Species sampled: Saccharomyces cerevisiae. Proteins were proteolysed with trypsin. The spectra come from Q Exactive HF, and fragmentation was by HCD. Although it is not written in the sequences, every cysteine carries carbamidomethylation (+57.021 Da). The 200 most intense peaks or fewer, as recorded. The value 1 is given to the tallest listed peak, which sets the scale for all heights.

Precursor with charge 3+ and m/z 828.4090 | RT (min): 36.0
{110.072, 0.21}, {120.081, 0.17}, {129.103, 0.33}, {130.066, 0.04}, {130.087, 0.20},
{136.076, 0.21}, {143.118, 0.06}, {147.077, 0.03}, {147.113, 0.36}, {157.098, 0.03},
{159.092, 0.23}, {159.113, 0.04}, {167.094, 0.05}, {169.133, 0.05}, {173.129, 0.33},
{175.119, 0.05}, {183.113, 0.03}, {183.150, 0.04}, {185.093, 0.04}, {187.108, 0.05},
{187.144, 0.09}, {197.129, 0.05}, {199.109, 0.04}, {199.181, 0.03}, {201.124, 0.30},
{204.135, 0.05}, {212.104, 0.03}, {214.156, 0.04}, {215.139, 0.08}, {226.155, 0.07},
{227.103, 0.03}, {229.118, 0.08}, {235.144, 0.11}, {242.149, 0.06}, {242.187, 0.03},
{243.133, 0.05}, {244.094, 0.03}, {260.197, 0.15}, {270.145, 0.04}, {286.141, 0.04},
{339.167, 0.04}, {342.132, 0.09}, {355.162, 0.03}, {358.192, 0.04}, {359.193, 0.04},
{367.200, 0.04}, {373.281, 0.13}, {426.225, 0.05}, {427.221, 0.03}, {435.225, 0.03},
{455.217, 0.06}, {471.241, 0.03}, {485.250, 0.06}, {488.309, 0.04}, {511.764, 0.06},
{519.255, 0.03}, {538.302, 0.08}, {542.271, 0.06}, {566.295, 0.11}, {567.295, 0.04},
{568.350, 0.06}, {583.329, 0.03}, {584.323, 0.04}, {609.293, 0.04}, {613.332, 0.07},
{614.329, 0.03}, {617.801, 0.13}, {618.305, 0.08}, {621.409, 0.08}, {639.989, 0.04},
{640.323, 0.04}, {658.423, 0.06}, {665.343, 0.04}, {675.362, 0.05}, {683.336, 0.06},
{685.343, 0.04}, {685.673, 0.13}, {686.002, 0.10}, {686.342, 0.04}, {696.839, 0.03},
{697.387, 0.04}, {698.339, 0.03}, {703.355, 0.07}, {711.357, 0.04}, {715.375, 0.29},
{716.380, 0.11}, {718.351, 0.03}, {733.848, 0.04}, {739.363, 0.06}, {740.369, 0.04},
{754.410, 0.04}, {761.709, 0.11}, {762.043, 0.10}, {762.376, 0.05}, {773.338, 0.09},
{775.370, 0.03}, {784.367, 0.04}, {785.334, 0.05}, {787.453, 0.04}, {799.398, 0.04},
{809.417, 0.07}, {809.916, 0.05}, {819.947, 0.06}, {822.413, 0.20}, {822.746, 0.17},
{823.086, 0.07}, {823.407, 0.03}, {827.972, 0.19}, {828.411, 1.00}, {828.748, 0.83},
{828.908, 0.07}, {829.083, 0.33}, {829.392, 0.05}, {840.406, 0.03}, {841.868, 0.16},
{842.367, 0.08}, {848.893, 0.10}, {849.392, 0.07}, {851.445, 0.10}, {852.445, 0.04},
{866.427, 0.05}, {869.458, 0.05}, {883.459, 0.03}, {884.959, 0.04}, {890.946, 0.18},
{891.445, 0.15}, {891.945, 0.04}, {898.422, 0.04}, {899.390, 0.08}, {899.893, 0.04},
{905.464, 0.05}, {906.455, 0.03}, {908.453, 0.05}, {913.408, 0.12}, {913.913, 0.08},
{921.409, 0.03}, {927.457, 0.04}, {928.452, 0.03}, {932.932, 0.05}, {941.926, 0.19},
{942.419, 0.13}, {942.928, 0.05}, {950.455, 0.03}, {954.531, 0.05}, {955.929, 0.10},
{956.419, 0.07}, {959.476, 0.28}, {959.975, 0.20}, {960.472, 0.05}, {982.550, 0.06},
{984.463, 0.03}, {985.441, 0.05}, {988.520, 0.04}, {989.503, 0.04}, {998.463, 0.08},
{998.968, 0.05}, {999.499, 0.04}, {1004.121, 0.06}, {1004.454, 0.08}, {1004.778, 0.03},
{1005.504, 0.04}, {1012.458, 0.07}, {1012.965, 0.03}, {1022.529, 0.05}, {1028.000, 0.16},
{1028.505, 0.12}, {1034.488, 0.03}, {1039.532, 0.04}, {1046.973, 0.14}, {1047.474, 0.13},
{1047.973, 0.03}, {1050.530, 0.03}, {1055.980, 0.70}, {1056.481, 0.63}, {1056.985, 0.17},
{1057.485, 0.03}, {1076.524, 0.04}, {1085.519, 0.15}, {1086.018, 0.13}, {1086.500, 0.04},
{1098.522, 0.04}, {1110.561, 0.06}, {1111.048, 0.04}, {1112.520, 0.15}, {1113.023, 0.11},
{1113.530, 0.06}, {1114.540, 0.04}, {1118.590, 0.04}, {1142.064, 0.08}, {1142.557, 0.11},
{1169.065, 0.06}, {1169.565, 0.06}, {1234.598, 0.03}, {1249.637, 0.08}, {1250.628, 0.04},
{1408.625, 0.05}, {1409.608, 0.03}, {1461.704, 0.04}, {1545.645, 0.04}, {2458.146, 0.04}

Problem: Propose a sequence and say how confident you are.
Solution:
  SLLDHHYRPDMTTEEGLDLLK, probability 0.99

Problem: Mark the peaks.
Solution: 147.11: y1 | 260.20: y2 | 373.28: y3 | 187.14: y3++ | 488.31: y4 | 787.45: y7 | 1118.59: y10 | 1249.64: y11 | 1461.70: y13 | 809.42: y14++ | 890.95: y15++ | 959.48: y16++ | 1028.00: y17++ | 1085.52: y18++ | 1142.06: y19++ | 761.71: y19+++ | 799.40: y20+++ | 201.12: b2 | 566.30: b5 | 703.36: b6 | 866.43: b7 | 1022.53: b8 | 511.76: b8++ | 1234.60: b10 | 617.80: b10++ | 733.85: b12++ | 784.37: b13++ | 848.89: b14++ | 913.41: b15++ | 941.93: b16++ | 998.46: b17++ | 1055.98: b18++ | 1112.52: b19++ | 1169.07: b20++ | 129.10: y1-H2O | 130.09: y1-NH3 | 242.19: y2-H2O | 183.11: b2-H2O | 685.34: b6-H2O | 609.29: b10-NH3++ | 775.37: b13-H2O++ | 1046.97: b18-H2O++ | 173.13: a2 | 538.30: a5 | 675.36: a6 | 822.41: precursor-H2O+++ | 828.41: precursor+++ | 229.12: int. LD | 286.14: int. GLD | 110.07: imm H | 136.08: imm Y | 567.30: b5 iso1 | 618.31: b10++ iso1 | 762.04: y19+++ iso1 | 762.38: y19+++ iso2 | 809.92: y14++ iso1 | 822.75: precursor-H2O+++ iso1 | 823.09: precursor-H2O+++ iso2 | 828.75: precursor+++ iso1 | 829.08: precursor+++ iso2 | 849.39: b14++ iso1 | 891.45: y15++ iso1 | 891.95: y15++ iso2 | 913.91: b15++ iso1 | 942.42: b16++ iso1 | 942.93: b16++ iso2 | 959.98: y16++ iso1 | 960.47: y16++ iso2 | 998.97: b17++ iso1 | 1028.51: y17++ iso1 | 1047.47: b18-H2O++ iso1 | 1047.97: b18-H2O++ iso2 | 1056.48: b18++ iso1 | 1056.99: b18++ iso2 | 1057.49: b18++ iso3 | 1086.02: y18++ iso1 | 1113.02: b19++ iso1 | 1113.53: b19++ iso2 | 1142.56: y19++ iso1 | 1169.57: b20++ iso1